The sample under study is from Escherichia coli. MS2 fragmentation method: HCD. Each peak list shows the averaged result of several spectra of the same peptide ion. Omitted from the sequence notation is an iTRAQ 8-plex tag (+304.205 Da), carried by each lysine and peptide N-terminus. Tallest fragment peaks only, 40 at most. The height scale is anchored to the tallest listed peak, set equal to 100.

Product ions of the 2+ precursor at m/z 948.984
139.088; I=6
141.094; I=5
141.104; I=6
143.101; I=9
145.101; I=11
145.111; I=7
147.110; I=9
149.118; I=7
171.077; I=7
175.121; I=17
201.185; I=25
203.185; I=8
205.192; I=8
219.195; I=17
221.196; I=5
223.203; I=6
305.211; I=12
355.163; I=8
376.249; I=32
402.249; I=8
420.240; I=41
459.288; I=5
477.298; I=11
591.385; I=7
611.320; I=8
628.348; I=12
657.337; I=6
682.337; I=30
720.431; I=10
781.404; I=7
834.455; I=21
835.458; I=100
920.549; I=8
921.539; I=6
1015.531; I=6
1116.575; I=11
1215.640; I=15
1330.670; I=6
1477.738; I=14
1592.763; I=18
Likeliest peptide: DFDVTTNATPEQVR (very high)
Calculated mass: 1895.9532 Da; Matched intensity: 35%; Bonds covered: 8 of 13
Fragment annotation:
* 175.121 = y1
* 305.211 = intact tag
* 355.163 = int(PEQ)
* 402.249 = y3
* 420.240 = b1
* 611.320 = y5-NH3
* 628.348 = y5
* 682.337 = b3
* 781.404 = b4
* 1015.531 = y9
* 1116.575 = y10
* 1215.640 = y11
* 1330.670 = y12
* 1477.738 = y13